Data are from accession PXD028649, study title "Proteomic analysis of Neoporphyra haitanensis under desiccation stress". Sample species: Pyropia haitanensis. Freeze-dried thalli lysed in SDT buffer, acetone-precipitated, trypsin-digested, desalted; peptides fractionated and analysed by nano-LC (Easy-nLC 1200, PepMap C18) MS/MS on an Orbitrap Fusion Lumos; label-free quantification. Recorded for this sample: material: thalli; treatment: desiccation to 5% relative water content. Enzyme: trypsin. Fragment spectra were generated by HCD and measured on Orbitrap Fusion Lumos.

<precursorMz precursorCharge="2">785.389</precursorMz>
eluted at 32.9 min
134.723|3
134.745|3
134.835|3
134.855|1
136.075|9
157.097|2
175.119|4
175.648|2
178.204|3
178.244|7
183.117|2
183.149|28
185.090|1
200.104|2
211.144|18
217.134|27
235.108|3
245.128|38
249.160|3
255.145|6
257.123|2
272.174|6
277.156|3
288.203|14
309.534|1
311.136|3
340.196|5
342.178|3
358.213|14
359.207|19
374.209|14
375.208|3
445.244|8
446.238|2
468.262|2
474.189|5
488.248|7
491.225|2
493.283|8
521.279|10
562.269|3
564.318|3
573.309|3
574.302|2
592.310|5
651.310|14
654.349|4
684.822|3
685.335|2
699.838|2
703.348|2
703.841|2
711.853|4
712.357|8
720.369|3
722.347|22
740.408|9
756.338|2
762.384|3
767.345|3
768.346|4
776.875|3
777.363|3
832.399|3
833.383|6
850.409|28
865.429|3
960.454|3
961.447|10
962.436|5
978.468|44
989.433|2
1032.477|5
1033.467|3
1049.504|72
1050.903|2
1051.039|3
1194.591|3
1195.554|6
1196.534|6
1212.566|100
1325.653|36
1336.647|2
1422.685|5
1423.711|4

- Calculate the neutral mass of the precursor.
  The m/z less the proton mass (1.00728), all multiplied by 2, is 1568.763 Da.

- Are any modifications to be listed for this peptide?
  No modifications to list.

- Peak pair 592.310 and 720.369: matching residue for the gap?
  Gap of 128.059 observed, consistent with residue mass 128.059 for glutamine (Q).

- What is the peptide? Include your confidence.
  FPIYAQQAYESPR
Confidence: 0.99
Not ruled out: -

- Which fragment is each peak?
  175.119 (y1 +R) | 272.174 (y2 +P) | 359.207 (y3 +S) | 488.248 (y4 +E) | 651.310 (y5 +Y) | 722.347 (y6 +A) | 850.409 (y7 +Q) | 978.468 (y8 +Q) | 1049.504 (y9 +A) | 1212.566 (y10 +Y) | 1325.653 (y11 +I) | 1422.685 (y12 +P) | 711.853 (y12++) | 245.128 (b2 +FP) | 358.213 (b3 +I) | 521.279 (b4 +Y) | 592.310 (b5 +A) | 720.369 (b6 +Q) | 255.145 (y2-NH3) | 342.178 (y3-NH3) | 832.399 (y7-H2O) | 833.383 (y7-NH3) | 960.454 (y8-H2O) | 961.447 (y8-NH3) | 1032.477 (y9-NH3) | 1195.554 (y10-NH3) | 340.196 (b3-H2O) | 574.302 (b5-H2O) | 703.348 (b6-NH3) | 217.134 (a2) | 493.283 (a4) | 564.318 (a5) | 776.875 (prec-NH3++) | 183.149 (int. PI-CO) | 200.104 (int. AQ) | 211.144 (int. PI) | 235.108 (int. YA) | 249.160 (int. IY-CO) | 257.123 (int. QQ) | 277.156 (int. IY) | 374.209 (int. PIY) | 445.244 (int. PIYA) | 491.225 (int. YAQQ) | 136.075 (imm Y)

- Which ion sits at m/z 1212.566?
  m/z 1212.566 is y10: the last 10 residues (YAQQAYESPR), charge 1+.

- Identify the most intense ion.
  The ion observed at m/z 1212.566 is y10. It represents the last 10 residues (YAQQAYESPR), charge 1+.